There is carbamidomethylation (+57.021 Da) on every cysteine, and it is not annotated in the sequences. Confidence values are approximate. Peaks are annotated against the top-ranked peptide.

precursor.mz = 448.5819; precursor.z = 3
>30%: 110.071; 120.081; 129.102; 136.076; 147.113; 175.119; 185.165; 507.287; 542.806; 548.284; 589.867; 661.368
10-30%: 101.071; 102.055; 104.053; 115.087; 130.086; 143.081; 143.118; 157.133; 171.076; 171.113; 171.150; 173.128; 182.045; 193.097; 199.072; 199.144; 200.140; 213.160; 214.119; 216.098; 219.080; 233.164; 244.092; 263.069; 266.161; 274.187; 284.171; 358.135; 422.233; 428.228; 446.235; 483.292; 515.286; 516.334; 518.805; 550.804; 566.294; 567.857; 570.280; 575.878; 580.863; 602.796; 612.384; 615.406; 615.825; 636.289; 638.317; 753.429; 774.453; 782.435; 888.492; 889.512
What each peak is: [(147.11, "y1 +K"), (284.17, "y2 +H"), (548.28, "y4 +TY"), (661.37, "y5 +L"), (774.45, "y6 +L"), (888.49, "y7 +N"), (566.29, "y9++ +NE"), (615.83, "y10++ +V"), (213.16, "b2 +IV"), (129.10, "y1-H2O"), (130.09, "y1-NH3"), (266.16, "y2-H2O"), (185.17, "a2"), (358.14, "int(NEN)"), (102.06, "immonium E"), (110.07, "immonium H"), (136.08, "immonium Y")]
Assignment: IVNENLLTYHK [firm]
Modified residues: none
Formula: C61H98N16O18
Calculated monoisotopic mass: 1342.7245 Da
Share of listed intensity explained: 37%
Cleavages seen: 8 of 10
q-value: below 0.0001
Protein match: TonB-dependent receptor (DWX27_13670, A0A3E4KWN5)
Location: 524-534
Taxon: Bacteroides intestinalis

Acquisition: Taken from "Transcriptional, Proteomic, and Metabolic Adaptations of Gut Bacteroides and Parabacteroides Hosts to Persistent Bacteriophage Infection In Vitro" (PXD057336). The digestion used trypsin. Fragment spectra were generated by HCD and measured on Orbitrap Exploris 480.